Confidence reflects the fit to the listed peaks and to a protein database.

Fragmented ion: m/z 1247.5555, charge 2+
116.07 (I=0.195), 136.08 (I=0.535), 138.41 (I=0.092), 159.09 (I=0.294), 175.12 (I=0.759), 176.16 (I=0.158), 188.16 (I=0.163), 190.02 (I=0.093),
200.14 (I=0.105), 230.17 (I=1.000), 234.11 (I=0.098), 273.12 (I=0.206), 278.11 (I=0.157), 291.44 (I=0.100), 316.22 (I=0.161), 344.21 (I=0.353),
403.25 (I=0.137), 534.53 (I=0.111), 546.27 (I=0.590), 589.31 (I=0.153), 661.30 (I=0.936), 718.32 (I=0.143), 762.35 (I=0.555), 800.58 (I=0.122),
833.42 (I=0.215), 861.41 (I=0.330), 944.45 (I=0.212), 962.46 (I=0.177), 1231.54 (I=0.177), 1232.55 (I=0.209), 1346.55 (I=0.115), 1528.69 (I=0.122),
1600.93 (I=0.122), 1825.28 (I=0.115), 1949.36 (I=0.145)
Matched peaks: 175.12 y1; 1231.54 y9; 344.21 b1; 546.27 b3; 661.30 b4; 762.35 b5; 861.41 b6; 962.46 b7; 273.12 y2-NH3; 944.45 b7-H2O; 316.22 a1; 403.25 a2; 833.42 a6; 278.11 int YN; 136.08 imm. Y; 159.09 imm. W; 230.17 intact tag; 1232.55 y9+i
Best hit: (tmt)-NSDDTVTWDEYNIQMYDR
Est. probability: 0.99
Mods: a TMT 6/10/11-plex tag on the N-terminus
Calculated mass: 2493.0957 Da
Precursor mass error: +0.3 ppm
Explained intensity: 76%
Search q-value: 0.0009
Protein's organism: Homo sapiens
Precursor neutral mass: 2493.096 Da
Residues whose order the peaks leave open: S2-D3, W8-D9, E10-D17

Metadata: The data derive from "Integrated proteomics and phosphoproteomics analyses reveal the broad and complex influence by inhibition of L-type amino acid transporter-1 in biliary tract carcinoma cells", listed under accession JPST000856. Taxon: Homo sapiens. Digestion: trypsin. The peptides were measured on Q Exactive.